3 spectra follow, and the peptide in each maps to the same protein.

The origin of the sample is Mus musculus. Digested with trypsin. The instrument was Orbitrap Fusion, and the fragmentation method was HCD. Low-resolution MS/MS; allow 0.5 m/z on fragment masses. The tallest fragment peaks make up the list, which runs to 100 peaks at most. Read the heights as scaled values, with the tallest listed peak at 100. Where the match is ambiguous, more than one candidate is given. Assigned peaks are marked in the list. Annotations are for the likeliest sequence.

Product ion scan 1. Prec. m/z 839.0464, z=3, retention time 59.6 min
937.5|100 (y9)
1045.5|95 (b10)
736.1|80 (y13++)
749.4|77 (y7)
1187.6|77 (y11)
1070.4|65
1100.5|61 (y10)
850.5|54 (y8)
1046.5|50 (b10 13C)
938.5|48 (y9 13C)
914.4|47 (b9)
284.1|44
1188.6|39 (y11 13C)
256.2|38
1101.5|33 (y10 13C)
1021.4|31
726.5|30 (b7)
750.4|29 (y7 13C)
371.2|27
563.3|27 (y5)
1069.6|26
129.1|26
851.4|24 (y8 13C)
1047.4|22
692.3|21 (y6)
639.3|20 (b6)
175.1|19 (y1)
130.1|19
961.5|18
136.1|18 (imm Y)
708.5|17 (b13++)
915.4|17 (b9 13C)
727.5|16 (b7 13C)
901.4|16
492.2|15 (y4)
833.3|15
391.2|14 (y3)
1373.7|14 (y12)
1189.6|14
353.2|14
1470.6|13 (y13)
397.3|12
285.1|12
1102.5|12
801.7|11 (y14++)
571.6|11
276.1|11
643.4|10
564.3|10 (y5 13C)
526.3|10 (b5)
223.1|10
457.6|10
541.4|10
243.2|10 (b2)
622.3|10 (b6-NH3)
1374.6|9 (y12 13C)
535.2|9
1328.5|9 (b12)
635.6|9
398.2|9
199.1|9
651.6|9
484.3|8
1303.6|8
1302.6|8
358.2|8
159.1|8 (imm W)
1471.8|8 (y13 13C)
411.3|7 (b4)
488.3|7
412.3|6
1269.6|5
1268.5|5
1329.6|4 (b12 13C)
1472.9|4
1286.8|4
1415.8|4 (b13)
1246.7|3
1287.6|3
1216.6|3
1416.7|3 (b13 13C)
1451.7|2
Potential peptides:
1. KNPADISMGMPWSYSTGEATSER - high

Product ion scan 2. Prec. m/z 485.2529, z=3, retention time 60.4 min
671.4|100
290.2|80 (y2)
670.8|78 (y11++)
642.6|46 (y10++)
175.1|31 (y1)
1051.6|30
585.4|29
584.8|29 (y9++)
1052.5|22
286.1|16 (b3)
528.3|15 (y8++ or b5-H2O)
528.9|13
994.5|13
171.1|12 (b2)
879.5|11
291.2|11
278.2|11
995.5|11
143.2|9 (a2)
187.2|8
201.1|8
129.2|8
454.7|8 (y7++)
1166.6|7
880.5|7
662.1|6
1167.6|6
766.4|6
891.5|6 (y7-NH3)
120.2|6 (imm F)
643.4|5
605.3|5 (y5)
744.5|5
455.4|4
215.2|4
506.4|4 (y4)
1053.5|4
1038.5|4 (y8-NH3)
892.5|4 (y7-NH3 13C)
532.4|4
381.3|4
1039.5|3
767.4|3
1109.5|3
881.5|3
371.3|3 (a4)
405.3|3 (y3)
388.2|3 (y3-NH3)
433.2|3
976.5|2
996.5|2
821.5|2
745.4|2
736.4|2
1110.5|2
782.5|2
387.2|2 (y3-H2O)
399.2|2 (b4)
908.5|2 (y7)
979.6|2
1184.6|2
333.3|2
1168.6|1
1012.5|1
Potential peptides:
1. LGDLFFRVTDDR - high

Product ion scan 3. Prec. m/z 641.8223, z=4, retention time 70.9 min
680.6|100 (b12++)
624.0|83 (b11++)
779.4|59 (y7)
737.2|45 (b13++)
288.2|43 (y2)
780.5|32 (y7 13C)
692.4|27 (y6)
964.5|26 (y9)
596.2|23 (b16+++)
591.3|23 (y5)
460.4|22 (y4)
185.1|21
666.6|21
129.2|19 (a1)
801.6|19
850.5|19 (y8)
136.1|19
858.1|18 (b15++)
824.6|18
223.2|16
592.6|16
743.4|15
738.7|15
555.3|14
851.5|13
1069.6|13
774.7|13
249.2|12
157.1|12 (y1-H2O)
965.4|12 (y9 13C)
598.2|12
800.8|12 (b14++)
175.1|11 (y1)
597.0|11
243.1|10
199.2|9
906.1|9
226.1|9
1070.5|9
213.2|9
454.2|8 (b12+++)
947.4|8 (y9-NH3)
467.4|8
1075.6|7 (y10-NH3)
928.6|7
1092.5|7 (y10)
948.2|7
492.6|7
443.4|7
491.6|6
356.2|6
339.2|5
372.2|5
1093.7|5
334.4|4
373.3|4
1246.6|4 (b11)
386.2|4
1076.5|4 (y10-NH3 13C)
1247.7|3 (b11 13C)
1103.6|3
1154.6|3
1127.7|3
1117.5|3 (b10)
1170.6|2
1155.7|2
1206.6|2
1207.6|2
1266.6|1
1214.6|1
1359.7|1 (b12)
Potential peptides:
1. REKPSPSMFGELLQNASTMGDLR - high

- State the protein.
  Ubiquitin carboxyl-terminal hydrolase 54 (Usp54, Q8BL06).